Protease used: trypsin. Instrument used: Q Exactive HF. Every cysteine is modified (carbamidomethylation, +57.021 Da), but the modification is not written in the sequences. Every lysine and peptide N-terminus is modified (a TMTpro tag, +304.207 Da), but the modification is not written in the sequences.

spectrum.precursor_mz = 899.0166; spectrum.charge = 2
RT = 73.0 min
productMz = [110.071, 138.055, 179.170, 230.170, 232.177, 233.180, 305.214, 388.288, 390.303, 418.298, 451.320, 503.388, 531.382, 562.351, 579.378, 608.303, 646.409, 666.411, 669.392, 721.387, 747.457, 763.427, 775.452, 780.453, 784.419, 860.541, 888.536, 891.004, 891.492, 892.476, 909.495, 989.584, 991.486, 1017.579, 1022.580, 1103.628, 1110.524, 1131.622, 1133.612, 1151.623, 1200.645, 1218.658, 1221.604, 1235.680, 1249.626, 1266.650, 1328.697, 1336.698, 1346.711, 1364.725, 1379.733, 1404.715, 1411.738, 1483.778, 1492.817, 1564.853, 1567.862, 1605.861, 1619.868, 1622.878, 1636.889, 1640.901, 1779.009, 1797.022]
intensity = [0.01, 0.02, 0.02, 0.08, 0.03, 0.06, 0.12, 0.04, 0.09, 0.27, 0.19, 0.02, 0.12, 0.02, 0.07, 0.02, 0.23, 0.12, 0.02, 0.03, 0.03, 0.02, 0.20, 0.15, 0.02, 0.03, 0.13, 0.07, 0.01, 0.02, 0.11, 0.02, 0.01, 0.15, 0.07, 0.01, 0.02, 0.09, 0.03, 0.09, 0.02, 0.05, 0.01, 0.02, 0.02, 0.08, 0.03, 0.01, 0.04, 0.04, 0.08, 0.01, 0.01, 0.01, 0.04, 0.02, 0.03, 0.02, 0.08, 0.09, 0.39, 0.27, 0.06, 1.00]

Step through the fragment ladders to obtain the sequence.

The neutral mass calculated from the precursor m/z 899.0166 and charge 2+ is 1796.019 Da.

Reading the y ions from the C-terminus, with water plus a proton (19.018) as the start:
y1 451.320: +432.302 = K(+304.21)
y2 579.378: +128.058 = Q
y3 666.411: +87.033 = S
y4 780.453: +114.042 = N
y5 909.495: +129.042 = E
y6 1022.580: +113.085 = L/I
y7 1151.623: +129.043 = E
y8 1266.650: +115.027 = D
y9 1379.733: +113.083 = L/I
Last y -> MH+ (whole peptide): 417.29 = L/I with the terminal +304.21

The b series is read from the N-terminus and starts from a proton (1.007):
b1 418.298: +417.291 = L/I with the terminal +304.21
b2 531.382: +113.084 = L/I
b3 646.409: +115.027 = D
b4 775.452: +129.043 = E
b5 888.536: +113.084 = L/I
b6 1017.579: +129.043 = E
b7 1131.622: +114.043 = N
b8 1218.658: +87.036 = S
b9 1346.711: +128.053 = Q
Interval from the last b ion to the full peptide (MH+ less H2O): 432.30 = K(+304.21)

Result: LIDELENSQK, 1796.018 Da (calculated). Telling L from I takes more than these masses.

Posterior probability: 0.99
Assigned peaks: tag ion 305.21, a1 390.30, b1 418.30, y1 451.32, a2 503.39, b2 531.38, y2-NH3 562.35, y2 579.38, b3 646.41, y3 666.41, a4 747.46, y4-NH3 763.43, b4 775.45, y4 780.45, a5 860.54, b5 888.54, y5-H2O 891.49, y5-NH3 892.48, y5 909.50, a6 989.58, b6 1017.58, y6 1022.58, a7 1103.63, b7 1131.62, y7-H2O 1133.61, y7 1151.62, b8-H2O 1200.65, b8 1218.66, y8-NH3 1249.63, y8 1266.65, b9-H2O 1328.70, b9 1346.71, y9 1379.73, parent 1797.02